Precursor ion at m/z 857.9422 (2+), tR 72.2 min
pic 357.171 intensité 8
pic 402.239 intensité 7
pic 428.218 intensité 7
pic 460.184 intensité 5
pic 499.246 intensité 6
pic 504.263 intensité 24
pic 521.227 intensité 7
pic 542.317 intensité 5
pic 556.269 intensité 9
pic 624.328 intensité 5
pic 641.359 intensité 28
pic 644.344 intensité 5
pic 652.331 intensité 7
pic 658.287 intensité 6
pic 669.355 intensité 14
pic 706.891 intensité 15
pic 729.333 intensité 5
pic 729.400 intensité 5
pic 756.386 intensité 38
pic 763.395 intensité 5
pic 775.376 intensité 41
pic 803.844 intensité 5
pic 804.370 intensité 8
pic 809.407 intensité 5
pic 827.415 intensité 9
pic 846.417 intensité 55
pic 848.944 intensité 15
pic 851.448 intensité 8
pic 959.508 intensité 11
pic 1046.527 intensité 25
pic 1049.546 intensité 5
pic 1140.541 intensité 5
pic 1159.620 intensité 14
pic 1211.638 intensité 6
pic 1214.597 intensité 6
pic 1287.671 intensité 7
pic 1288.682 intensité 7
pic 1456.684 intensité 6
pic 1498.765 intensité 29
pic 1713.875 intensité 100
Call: GLGEAQLSLAGDVDELK
Est. probability: 99%
PTMs: none; Formula: C73H123N19O28; Precursor mass error: -5.0 ppm; Bond coverage: 8 of 16; Protein: Cytoskeleton associated protein 4 (CKAP4, F1ME65); Protein's organism: Bos taurus; Neutral mass: 1713.870 Da; Order not fixed by the main ion series: G1-E4, G11-V13, D14-K17
What each peak is:
846.417: y8
775.376: y7
756.386: b8
641.359: a7
1046.527: y10
504.263: y4
848.944: prec-H2O++
669.355: b7
1159.620: y11
959.508: y9
556.269: b6
357.171: b4
851.448: b9-H2O
652.331: b7-NH3
1288.682: y12 isotope
1287.671: y12
428.218: b5
1211.638: b13
644.344: y12++

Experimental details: organism=Bos taurus. Cleaved with trypsin. The instrument in this experiment was timsTOF.